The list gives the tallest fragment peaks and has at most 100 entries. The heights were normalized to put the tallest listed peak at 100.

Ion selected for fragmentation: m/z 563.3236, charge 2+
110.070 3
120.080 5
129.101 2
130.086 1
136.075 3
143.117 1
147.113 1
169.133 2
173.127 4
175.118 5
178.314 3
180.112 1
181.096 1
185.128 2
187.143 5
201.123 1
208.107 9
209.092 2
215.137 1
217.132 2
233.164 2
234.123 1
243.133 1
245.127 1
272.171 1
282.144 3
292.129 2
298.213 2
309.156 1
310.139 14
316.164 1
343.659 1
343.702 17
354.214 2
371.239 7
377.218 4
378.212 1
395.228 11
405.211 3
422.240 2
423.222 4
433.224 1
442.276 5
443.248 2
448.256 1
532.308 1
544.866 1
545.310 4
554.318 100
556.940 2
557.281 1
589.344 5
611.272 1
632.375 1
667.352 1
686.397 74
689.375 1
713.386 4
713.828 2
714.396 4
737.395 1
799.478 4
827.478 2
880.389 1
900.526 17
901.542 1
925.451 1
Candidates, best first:
1. QPTLPFAPVR, 0.99
Molecular formula: C53H84N14O13; Mass error: -1.4 ppm; Matched intensity: 76%; Bond coverage: 7 of 9; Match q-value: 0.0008; Measured neutral mass: 1124.633 Da; Order taken from the database: Q1-P2, P8-V9
Fragment assignments: F immonium 120.080, y1 175.118, internal TL-CO 187.143, b2-H2O 208.107, b2-NH3 209.092, internal TL 215.137, internal PF-CO 217.132, internal PF 245.127, b3-H2O 309.156, b3-NH3 310.139, internal PFA 316.164, y6++ 343.702, y3-NH3 354.214, y3 371.239, b4-H2O 422.240, b4-NH3 423.222, y4 442.276, parent-H2O++ 554.318, y5 589.344, y6 686.397, b7-H2O 737.395, y7 799.478, y8 900.526

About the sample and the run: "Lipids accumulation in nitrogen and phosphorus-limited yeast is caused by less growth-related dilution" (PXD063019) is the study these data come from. The study covers Yarrowia lipolytica and Rhodotorula toruloides. Sample conditions: strain: IFO0880; material: cells; method: label-free data-dependent acquisition, Orbitrap Fusion Lumos. The sample was digested using trypsin. Tandem mass spectra were obtained by HCD.